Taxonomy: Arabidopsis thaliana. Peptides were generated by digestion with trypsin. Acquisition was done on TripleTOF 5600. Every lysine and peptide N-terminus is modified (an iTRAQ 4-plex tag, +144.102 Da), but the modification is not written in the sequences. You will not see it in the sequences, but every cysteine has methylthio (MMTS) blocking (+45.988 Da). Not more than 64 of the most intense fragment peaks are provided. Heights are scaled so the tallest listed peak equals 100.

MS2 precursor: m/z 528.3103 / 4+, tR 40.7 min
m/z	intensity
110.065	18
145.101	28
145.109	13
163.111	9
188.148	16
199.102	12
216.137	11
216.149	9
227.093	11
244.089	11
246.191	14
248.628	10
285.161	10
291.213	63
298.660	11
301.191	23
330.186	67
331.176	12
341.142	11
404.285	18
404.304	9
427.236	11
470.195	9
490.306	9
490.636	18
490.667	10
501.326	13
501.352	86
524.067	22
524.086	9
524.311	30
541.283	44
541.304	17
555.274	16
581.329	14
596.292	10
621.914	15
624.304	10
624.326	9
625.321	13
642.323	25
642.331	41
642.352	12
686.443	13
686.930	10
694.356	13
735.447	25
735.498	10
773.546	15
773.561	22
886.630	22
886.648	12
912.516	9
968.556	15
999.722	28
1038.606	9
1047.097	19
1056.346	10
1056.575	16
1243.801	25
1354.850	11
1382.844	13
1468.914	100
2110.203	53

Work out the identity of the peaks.
291.213: y1 +K
404.304: y2 +L
501.352: y3 +P
773.546: y4 +K
886.630: y5 +L
999.722: y6 +L
621.914: y8++ +NE
1468.914: y10 +PE
490.306: y10+++
216.149: b1 +A
330.186: b2 +N
427.236: b3 +P
541.283: b4 +N
642.331: b5 +T
624.326: b5-H2O
188.148: a1
341.142: internal PEN
145.109: cleaved tag

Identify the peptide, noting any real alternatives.
  ANPNTPENELLKPLK (0.99)

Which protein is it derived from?
Selenoprotein O (AXX17_At5g12450, A0A178U9F5), residues 511 to 525; it is shared, with other genes numbering 5.